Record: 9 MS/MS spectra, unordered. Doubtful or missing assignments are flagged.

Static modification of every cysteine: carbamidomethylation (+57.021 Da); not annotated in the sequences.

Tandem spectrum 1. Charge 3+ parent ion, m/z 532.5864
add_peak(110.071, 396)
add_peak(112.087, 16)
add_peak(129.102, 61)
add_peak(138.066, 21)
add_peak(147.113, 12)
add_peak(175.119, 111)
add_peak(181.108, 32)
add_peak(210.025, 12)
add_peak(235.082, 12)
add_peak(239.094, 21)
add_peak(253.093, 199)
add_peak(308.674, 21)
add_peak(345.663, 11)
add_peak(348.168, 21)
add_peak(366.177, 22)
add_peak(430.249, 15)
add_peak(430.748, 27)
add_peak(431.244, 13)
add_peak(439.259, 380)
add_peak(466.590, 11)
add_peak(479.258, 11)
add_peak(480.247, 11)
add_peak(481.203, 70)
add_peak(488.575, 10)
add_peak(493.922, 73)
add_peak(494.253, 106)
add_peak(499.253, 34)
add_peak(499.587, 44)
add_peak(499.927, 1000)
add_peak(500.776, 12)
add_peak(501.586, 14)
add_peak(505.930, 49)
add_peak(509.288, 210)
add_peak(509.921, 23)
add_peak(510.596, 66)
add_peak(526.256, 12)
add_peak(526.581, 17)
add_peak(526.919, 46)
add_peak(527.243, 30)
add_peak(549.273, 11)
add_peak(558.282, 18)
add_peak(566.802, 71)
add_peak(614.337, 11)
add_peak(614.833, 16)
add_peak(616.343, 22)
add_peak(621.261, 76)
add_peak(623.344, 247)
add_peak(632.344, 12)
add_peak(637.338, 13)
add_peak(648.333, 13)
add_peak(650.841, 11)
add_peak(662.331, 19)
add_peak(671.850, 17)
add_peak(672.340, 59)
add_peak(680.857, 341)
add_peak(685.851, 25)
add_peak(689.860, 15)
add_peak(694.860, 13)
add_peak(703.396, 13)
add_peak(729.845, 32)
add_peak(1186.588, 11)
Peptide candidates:
  HDLDAS(+79.97)PPRKSHR, 99%
Explained intensity: 77%
Protein's organism: Mus musculus
Ions assigned:
* 110.071 = Imm-H
* 112.087 = Imm-R-NH3
* 175.119 = y1
* 235.082 = b2-H2O
* 253.093 = b2
* 348.168 = b3-H2O
* 366.177 = b3
* 430.249 = y7-H2O²⁺
* 430.748 = y7-NH3²⁺
* 431.244 = y7-NH3²⁺ 13C
* 439.259 = y7²⁺
* 481.203 = b4
* 499.927 = parent-H3PO4³⁺
* 509.288 = y4-H2O
* 526.581 = parent-H2O³⁺
* 549.273 = y9-H2O²⁺
* 558.282 = y9²⁺
* 566.802 = y10-H3PO4²⁺
* 621.261 = b6-H3PO4
* 623.344 = y11-H3PO4²⁺
* 662.331 = b12-H3PO4²⁺
* 680.857 = y12-H3PO4²⁺
* 703.396 = int. PPRKSH
* 729.845 = y12²⁺
* 1186.588 = b11-H3PO4

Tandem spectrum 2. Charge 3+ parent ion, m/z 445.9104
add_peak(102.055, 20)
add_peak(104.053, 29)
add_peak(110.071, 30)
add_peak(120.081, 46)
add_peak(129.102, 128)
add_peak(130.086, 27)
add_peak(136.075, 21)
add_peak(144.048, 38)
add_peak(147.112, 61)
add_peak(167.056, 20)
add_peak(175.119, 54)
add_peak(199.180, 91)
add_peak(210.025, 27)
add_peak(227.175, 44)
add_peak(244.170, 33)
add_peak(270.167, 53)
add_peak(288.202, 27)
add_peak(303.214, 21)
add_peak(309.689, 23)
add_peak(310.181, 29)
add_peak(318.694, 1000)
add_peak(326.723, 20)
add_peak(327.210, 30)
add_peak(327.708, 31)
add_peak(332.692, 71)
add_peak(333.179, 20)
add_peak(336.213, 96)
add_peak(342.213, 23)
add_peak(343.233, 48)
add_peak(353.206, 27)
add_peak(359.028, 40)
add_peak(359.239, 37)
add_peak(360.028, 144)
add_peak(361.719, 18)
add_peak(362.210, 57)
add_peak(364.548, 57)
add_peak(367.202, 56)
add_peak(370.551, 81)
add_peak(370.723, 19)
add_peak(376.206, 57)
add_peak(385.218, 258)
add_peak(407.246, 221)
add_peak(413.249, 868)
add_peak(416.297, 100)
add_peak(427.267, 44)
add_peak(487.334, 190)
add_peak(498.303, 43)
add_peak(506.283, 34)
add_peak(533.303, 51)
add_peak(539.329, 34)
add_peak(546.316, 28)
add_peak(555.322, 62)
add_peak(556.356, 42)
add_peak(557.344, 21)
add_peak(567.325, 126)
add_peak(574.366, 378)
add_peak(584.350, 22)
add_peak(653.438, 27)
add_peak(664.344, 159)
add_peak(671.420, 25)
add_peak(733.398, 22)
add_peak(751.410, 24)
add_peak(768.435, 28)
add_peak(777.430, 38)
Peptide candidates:
  RIDIS(+79.97)PSALRK, 99%
Explained intensity: 48%
Protein's organism: Mus musculus
Ions assigned:
* 129.102 = y1-H2O
* 130.086 = y1-NH3
* 147.112 = y1
* 244.170 = y4²⁺
* 303.214 = y2
* 327.210 = y6-H2O²⁺
* 332.692 = b6-H3PO4²⁺
* 336.213 = y6²⁺
* 370.723 = y7-H3PO4²⁺
* 376.206 = b7-H3PO4²⁺
* 385.218 = b3
* 413.249 = parent-H3PO4³⁺
* 416.297 = y3
* 427.267 = y8-H3PO4²⁺
* 487.334 = y4
* 498.303 = b4
* 546.316 = b10-H3PO4²⁺
* 556.356 = y5-H2O
* 557.344 = y5-NH3
* 567.325 = b5-H3PO4
* 574.366 = y5
* 671.420 = y6
* 751.410 = b7-H3PO4

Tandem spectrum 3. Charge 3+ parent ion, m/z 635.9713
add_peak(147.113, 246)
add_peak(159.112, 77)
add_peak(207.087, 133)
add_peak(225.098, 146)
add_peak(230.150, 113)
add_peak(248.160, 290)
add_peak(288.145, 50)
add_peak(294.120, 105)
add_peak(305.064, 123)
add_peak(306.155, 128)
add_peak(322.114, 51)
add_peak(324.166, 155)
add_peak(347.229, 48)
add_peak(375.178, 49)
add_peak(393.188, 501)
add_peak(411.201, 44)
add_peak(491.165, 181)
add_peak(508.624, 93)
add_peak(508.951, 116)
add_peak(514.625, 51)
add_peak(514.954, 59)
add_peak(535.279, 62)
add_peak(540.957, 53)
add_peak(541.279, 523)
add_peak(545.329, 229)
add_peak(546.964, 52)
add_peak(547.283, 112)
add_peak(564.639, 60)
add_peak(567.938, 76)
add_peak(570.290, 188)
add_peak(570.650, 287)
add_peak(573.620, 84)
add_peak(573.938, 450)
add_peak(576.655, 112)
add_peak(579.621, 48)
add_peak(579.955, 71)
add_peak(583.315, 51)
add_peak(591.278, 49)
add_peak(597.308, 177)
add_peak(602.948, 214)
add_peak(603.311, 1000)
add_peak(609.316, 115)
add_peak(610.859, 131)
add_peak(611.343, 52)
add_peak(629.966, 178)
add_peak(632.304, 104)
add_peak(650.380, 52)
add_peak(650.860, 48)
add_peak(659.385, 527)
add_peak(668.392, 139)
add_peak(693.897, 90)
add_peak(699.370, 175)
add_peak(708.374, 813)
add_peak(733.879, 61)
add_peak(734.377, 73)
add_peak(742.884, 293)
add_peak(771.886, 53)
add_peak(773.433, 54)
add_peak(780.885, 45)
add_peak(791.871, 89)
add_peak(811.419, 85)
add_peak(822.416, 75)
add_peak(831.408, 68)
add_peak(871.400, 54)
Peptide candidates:
  VSHS(+79.97)PPPKQRS(+79.97)PTVTK, 99%
Explained intensity: 66%
Protein's organism: Mus musculus
Ions assigned:
* 147.113 = y1
* 159.112 = a2
* 207.087 = int. SH-H2O
* 225.098 = int. SH
* 230.150 = y2-H2O
* 248.160 = y2
* 305.064 = int. HS(+79.97)
* 306.155 = b3-H2O
* 324.166 = b3
* 347.229 = y3
* 393.188 = b4-H3PO4
* 491.165 = b4
* 545.329 = y5
* 573.938 = y14³⁺
* 602.948 = y15³⁺
* 603.311 = parent-H3PO4³⁺
* 610.859 = y11-H3PO4²⁺
* 629.966 = parent-H2O³⁺
* 632.304 = b11-H3PO4²⁺
* 659.385 = y12-H3PO4²⁺
* 699.370 = y12-H2O²⁺
* 708.374 = y12²⁺
* 742.884 = y13-H3PO4²⁺
* 780.885 = b14-H3PO4²⁺
* 791.871 = y13²⁺
* 811.419 = y14-H3PO4²⁺
* 831.408 = b15-H3PO4²⁺
* 871.400 = b15-H2O²⁺

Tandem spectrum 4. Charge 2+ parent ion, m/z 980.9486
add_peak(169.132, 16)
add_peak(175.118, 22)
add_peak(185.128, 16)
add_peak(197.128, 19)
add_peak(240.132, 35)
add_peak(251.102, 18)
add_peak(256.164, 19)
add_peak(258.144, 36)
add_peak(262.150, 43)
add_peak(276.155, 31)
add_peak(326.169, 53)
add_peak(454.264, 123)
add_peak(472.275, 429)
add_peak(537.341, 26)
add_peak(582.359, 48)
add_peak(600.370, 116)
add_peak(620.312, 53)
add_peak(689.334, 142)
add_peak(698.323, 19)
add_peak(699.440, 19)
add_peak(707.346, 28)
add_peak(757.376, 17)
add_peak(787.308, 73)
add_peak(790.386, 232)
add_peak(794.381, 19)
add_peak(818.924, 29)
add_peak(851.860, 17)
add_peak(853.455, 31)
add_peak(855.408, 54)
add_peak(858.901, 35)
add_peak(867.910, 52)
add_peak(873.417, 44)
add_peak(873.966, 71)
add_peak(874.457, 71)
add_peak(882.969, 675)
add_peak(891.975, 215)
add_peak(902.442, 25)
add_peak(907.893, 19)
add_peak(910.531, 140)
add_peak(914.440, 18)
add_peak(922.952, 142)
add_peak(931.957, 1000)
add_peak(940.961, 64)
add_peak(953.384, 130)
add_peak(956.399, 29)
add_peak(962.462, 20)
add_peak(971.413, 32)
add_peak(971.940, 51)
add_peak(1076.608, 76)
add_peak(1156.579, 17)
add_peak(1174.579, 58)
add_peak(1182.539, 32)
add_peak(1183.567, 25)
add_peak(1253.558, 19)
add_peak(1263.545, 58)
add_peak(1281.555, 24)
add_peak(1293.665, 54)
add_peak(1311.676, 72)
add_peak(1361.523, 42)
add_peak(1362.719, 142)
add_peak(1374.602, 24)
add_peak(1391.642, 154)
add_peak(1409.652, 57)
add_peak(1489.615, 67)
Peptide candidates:
  SYVNRS(+79.97)PS(+79.97)PNVKPVEK, 99%
Explained intensity: 55%
Protein's organism: Mus musculus
Ions assigned:
* 169.132 = int. PV-CO
* 197.128 = int. PV
* 251.102 = b2
* 258.144 = y2-H2O
* 276.155 = y2
* 326.169 = int. PVE
* 454.264 = y4-H2O
* 472.275 = y4
* 582.359 = y5-H2O
* 600.370 = y5
* 620.312 = b5
* 689.334 = b6-H3PO4
* 699.440 = y6
* 757.376 = y13-H3PO4²⁺
* 787.308 = b6
* 794.381 = b14-H3PO4²⁺
* 858.901 = b15-H3PO4²⁺
* 907.893 = b15²⁺
* 910.531 = y8
* 931.957 = parent-H3PO4²⁺
* 953.384 = b8-H3PO4
* 971.940 = parent-H2O²⁺
* 1076.608 = y10-H3PO4
* 1156.579 = y10-H2O
* 1174.579 = y10
* 1263.545 = b11-H3PO4
* 1361.523 = b11
* 1391.642 = b12-H3PO4
* 1489.615 = b12

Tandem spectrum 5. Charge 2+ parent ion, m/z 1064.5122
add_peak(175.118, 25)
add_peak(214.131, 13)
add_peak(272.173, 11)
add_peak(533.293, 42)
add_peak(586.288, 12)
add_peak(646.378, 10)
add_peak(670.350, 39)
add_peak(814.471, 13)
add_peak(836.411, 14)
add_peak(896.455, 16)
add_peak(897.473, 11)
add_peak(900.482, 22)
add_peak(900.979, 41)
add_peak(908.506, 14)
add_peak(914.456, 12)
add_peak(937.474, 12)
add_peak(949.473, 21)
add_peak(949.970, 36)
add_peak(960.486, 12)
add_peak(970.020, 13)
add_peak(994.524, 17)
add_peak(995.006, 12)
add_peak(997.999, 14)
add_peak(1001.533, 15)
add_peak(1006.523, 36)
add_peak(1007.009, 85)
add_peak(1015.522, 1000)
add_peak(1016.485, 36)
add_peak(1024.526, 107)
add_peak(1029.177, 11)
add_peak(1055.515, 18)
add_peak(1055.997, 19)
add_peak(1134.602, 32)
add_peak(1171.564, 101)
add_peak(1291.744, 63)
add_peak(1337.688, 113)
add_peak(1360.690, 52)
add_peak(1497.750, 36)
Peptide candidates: no peptide assigned

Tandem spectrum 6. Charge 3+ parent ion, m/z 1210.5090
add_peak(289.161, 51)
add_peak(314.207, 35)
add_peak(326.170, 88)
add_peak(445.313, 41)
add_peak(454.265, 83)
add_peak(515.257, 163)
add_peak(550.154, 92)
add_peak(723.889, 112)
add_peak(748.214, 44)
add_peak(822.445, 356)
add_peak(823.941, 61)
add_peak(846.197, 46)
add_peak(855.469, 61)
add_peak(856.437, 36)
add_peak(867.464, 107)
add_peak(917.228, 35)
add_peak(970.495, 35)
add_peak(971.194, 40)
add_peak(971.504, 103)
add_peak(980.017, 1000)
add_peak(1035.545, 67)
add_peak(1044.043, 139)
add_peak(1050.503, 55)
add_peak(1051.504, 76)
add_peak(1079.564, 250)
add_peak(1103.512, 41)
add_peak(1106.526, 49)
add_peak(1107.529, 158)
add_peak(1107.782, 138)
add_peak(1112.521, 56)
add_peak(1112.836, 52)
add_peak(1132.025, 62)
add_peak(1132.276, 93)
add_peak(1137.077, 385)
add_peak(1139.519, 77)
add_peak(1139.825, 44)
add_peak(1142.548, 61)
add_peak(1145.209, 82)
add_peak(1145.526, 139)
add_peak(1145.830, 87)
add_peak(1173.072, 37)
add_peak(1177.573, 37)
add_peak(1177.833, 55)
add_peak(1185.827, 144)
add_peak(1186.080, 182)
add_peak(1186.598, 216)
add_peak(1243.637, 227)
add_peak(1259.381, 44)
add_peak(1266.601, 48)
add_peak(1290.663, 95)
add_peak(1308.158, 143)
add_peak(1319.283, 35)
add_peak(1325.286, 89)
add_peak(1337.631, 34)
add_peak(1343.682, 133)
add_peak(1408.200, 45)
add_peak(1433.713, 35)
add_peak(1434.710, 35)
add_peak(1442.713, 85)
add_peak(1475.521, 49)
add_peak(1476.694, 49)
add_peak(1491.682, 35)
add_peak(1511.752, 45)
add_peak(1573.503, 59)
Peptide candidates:
  S(+79.97)PS(+79.97)SES(+79.97)EAENVDAQPQSTVRPEEIPPIPENR, 45%
  S(+79.97)PSS(+79.97)ES(+79.97)EAENVDAQPQSTVRPEEIPPIPENR, 45%
  SPS(+79.97)S(+79.97)ES(+79.97)EAENVDAQPQSTVRPEEIPPIPENR, 5%
Protein's organism: Mus musculus
Ions assigned for the leading candidate:
* 289.161 = y2
* 515.257 = y4
* 550.154 = b5-H3PO4
* 723.889 = y12²⁺
* 822.445 = y7
* 823.941 = y14²⁺
* 846.197 = b7-H3PO4
* 867.464 = y15²⁺
* 917.228 = b8-H3PO4
* 971.504 = y17-NH3²⁺
* 980.017 = y17²⁺
* 1035.545 = y18-NH3²⁺
* 1044.043 = y18²⁺
* 1079.564 = y19²⁺
* 1137.077 = y20²⁺
* 1177.833 = parent-H3PO4³⁺
* 1186.598 = y21²⁺
* 1243.637 = y22²⁺
* 1259.381 = b11-H3PO4
* 1290.663 = y11
* 1308.158 = y23²⁺
* 1343.682 = y24²⁺
* 1408.200 = y25²⁺
* 1442.713 = y26-H3PO4²⁺
* 1491.682 = y26²⁺
* 1573.503 = b14-H3PO4

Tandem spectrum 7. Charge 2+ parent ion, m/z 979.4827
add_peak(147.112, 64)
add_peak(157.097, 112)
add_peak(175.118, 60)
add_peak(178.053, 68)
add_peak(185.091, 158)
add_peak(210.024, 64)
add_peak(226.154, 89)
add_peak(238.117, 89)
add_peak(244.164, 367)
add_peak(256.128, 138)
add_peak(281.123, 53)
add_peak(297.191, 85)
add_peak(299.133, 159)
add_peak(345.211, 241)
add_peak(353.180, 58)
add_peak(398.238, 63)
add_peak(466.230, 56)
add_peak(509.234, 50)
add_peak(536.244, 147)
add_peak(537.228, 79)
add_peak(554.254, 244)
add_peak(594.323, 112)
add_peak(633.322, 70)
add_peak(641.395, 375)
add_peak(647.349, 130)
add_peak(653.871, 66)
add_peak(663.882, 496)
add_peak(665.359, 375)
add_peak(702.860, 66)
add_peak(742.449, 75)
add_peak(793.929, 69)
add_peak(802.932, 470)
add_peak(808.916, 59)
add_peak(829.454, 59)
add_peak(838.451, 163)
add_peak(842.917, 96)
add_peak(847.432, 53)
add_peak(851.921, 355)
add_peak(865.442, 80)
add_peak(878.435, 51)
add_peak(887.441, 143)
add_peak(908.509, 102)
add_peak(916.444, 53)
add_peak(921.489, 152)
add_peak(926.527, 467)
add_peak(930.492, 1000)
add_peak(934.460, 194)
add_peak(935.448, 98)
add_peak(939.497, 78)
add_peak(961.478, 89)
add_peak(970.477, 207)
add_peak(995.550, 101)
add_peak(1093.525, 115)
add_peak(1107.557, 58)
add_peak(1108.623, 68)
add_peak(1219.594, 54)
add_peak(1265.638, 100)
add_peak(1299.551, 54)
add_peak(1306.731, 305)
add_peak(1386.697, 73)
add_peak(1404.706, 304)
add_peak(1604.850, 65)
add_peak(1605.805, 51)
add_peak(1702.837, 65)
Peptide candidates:
  SPAPSNPTLS(+79.97)PSTPAKTPK, 99%
Explained intensity: 77%
Protein's organism: Mus musculus
Ions assigned:
* 147.112 = y1
* 157.097 = a2
* 185.091 = b2
* 226.154 = y2-H2O
* 238.117 = b3-H2O
* 244.164 = y2
* 256.128 = b3
* 281.123 = int. PSN-H2O
* 297.191 = int. PAK
* 299.133 = int. PSN
* 345.211 = y3
* 353.180 = b4
* 398.238 = int. TPAK
* 536.244 = b6-H2O
* 537.228 = b6-NH3
* 554.254 = b6
* 641.395 = y6
* 653.871 = y13-H3PO4²⁺
* 702.860 = y13²⁺
* 742.449 = y7
* 802.932 = y16-H3PO4²⁺
* 808.916 = b17-H3PO4²⁺
* 838.451 = y17-H3PO4²⁺
* 842.917 = y16-H2O²⁺
* 847.432 = b9-H2O
* 851.921 = y16²⁺
* 865.442 = b9
* 878.435 = y17-H2O²⁺
* 887.441 = y17²⁺
* 908.509 = y9-H2O
* 926.527 = y9
* 930.492 = parent-H3PO4²⁺
* 934.460 = b10-H3PO4
* 935.448 = b10-H3PO4 13C
* 970.477 = parent-H2O²⁺
* 995.550 = y10-H3PO4
* 1093.525 = y10
* 1108.623 = y11-H3PO4
* 1219.594 = b13-H3PO4
* 1299.551 = b13-H2O
* 1306.731 = y13-H3PO4
* 1386.697 = y13-H2O
* 1404.706 = y13
* 1604.850 = y16-H3PO4
* 1702.837 = y16

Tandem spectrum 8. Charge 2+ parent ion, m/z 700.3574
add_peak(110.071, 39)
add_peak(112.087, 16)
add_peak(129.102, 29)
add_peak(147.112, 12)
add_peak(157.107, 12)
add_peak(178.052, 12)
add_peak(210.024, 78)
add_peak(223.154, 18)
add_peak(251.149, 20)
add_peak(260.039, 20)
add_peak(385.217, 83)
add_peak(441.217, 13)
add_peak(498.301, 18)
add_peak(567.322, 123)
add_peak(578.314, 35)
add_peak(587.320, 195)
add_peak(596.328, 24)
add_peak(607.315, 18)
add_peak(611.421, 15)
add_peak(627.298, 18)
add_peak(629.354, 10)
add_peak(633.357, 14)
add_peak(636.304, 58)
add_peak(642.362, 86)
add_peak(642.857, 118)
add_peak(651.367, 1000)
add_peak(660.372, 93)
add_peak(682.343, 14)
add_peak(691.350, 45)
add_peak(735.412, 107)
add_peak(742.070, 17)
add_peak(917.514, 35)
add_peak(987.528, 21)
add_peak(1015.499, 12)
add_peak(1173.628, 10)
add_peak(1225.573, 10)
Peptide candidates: no confident match

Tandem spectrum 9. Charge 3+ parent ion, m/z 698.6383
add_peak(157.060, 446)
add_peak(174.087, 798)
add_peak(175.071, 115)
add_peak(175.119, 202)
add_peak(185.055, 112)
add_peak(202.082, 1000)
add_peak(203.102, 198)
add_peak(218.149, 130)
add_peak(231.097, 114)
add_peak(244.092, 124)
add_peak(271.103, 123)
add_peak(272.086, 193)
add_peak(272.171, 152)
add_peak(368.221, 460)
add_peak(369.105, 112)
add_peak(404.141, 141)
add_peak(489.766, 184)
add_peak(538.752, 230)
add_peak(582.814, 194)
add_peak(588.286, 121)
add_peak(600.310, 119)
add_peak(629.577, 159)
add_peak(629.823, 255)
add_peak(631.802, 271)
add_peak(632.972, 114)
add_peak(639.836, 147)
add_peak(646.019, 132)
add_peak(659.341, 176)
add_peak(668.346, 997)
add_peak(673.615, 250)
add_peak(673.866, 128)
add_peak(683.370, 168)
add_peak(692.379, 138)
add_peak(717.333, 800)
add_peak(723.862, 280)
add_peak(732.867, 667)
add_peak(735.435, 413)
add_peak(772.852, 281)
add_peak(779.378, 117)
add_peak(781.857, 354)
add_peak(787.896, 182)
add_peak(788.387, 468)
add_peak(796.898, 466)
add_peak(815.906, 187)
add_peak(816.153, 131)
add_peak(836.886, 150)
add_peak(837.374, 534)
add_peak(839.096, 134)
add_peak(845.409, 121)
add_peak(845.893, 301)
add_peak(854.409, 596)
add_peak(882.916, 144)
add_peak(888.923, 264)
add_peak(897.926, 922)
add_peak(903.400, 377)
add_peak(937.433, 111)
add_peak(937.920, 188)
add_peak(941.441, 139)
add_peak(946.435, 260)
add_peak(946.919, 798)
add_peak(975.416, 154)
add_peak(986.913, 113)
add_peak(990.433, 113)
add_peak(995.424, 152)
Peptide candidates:
  NSSDQEGNSVSSS(+79.97)PAHRVR, 60%
  NSSDQEGNSVS(+79.97)SSPAHRVR, 20%
  NSSDQEGNSVSS(+79.97)SPAHRVR, 15%
Protein's organism: Mus musculus
Ions assigned for the leading candidate:
* 157.060 = int. SS-H2O
* 174.087 = a2
* 175.071 = int. SS
* 175.119 = y1
* 185.055 = b2-NH3
* 202.082 = b2
* 244.092 = int. DQ
* 271.103 = b3-H2O
* 272.086 = b3-NH3
* 368.221 = y6²⁺
* 404.141 = b4
* 489.766 = y9-H3PO4²⁺
* 538.752 = y9²⁺
* 582.814 = y11-H3PO4²⁺
* 588.286 = y10²⁺
* 631.802 = y11²⁺
* 639.836 = y12-H3PO4²⁺
* 668.346 = y13-H3PO4²⁺
* 717.333 = y13²⁺
* 732.867 = y14-H3PO4²⁺
* 735.435 = y6
* 772.852 = y14-H2O²⁺
* 781.857 = y14²⁺
* 796.898 = y15-H3PO4²⁺
* 836.886 = y15-H2O²⁺
* 837.374 = y15-NH3²⁺
* 854.409 = y16-H3PO4²⁺
* 897.926 = y17-H3PO4²⁺
* 903.400 = y16²⁺
* 941.441 = y18-H3PO4²⁺
* 946.919 = y17²⁺
* 990.433 = y18²⁺

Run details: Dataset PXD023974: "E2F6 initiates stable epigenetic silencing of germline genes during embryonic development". Source species: Mus musculus. Anti-HA microbead immunoprecipitation from 1 mg nuclear extract, SDS elution, methanol/ammonium acetate precipitation, trypsin digestion; nanoLC-MS/MS on EASY-nLC 1000 with Q Exactive Plus, 160 min gradient; Mascot/Proline identification, spectral count quantification. MS used: Q Exactive Plus.